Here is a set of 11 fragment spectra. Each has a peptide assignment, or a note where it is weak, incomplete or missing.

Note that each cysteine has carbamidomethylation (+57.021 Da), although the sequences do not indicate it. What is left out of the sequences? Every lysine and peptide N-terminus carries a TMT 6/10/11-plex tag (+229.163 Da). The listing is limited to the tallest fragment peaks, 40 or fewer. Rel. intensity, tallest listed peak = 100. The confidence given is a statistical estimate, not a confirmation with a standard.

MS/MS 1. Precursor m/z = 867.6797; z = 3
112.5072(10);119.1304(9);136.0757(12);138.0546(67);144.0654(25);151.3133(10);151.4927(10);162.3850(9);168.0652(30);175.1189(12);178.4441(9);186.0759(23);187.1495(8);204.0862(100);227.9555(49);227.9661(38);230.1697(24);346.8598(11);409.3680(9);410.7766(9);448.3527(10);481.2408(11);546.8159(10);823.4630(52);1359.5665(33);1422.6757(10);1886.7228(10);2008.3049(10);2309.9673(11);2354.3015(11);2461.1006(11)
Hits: unknown

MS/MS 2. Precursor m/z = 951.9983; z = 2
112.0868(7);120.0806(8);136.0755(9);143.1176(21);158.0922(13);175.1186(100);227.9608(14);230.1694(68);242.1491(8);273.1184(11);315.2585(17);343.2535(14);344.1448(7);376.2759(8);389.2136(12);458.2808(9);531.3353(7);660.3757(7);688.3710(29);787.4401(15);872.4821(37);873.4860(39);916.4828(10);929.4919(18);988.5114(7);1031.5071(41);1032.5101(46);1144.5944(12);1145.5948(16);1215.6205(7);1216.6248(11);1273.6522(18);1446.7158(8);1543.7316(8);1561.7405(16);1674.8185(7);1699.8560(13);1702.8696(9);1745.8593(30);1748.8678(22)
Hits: no peptide assigned

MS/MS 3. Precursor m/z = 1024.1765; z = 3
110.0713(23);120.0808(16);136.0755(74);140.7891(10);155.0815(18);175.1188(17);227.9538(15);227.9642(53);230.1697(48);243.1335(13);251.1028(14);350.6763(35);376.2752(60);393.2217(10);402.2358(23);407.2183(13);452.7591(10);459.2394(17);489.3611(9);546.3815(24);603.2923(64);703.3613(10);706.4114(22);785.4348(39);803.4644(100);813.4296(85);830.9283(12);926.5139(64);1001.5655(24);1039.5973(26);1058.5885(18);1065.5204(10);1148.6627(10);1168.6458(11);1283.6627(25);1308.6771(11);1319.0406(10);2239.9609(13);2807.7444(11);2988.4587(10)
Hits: not identified

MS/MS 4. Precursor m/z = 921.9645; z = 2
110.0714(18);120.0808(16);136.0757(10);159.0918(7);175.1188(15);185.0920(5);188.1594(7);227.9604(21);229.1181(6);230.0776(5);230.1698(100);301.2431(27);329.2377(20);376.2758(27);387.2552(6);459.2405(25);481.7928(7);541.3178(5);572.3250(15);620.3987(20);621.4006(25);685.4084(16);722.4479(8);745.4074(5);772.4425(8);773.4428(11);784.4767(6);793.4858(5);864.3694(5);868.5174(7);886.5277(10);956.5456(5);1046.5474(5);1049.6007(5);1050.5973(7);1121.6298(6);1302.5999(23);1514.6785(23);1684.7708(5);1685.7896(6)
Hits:
1. VPDFGWNFSNFQR 45%
Ions assigned: tag ion (230.1698); a1 (301.2431); y12 (1514.6785); y10 (1302.5999); b1 (329.2377); imm(F) (120.0808); y1 (175.1188); imm(W) (159.0918); b3 (541.3178); b5 (745.4074)

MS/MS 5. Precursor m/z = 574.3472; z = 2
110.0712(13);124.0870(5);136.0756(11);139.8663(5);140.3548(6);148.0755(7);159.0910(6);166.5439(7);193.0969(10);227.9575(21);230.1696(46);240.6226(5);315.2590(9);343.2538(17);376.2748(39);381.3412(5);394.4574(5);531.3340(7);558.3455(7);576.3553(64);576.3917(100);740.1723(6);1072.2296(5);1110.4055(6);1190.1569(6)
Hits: unassigned

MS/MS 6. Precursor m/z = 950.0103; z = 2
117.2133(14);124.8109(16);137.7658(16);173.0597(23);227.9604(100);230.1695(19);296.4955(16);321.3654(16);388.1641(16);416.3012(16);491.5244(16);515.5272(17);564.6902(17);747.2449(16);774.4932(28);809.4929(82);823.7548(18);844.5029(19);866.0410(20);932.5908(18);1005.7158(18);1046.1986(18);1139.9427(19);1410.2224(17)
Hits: unidentified

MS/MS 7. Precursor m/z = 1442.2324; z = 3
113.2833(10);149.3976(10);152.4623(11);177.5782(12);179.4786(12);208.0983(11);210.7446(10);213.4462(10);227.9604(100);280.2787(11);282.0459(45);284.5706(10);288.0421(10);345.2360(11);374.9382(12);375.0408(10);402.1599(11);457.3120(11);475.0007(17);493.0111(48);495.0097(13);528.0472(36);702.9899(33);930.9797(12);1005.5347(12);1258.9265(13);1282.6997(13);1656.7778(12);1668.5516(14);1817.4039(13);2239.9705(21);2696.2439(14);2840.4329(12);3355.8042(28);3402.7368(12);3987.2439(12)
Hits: unknown

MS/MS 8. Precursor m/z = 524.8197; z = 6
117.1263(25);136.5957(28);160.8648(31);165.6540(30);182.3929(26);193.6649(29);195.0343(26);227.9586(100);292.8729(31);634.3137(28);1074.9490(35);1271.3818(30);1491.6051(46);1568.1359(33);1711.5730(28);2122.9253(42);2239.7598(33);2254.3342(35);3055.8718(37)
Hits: unidentified

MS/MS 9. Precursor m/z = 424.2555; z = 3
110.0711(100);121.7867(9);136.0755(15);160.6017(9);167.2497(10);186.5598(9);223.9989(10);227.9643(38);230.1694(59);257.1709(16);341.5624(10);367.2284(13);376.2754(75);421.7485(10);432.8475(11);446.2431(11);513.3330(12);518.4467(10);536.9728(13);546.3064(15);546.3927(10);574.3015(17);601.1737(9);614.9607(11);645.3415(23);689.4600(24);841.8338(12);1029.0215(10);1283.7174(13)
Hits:
1. TDGAALHK 85%
Precursor error: -0.0 ppm | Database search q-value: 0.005
Ions assigned: imm(H) (110.0711); y1 (376.2754); tag ion (230.1694); b5 (645.3415); b4 (574.3015); y2^2 (257.1709); a4 (546.3064); y2 (513.3330); b2 (446.2431)

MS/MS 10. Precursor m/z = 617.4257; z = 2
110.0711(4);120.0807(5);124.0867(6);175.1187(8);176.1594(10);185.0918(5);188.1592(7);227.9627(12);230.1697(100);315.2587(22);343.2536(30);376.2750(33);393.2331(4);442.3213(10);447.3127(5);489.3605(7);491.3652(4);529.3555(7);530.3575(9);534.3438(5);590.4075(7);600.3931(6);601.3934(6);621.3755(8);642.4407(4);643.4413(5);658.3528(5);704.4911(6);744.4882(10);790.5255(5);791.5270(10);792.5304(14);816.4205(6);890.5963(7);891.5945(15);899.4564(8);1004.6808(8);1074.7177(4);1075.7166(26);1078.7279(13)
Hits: unassigned

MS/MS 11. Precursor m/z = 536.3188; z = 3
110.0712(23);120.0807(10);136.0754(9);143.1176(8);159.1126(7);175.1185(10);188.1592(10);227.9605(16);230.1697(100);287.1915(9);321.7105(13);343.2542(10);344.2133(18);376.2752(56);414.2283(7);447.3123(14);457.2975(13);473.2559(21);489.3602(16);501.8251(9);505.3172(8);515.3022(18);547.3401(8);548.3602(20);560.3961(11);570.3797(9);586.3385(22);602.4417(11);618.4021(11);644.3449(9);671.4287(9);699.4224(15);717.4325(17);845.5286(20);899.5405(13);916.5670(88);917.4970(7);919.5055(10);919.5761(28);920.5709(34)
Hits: none found

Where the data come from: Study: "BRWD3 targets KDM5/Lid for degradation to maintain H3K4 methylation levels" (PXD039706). Organism of origin: Drosophila melanogaster. Sample conditions: material: embryos; time: 18-24 h after egg laying; extract: anti-HA immunoprecipitation; mixed conditions: BRWD3-HA IP and Oregon-R control IP, 3 replicates each. Protease: trypsin. Note that the data were acquired on Orbitrap Fusion with HCD fragmentation.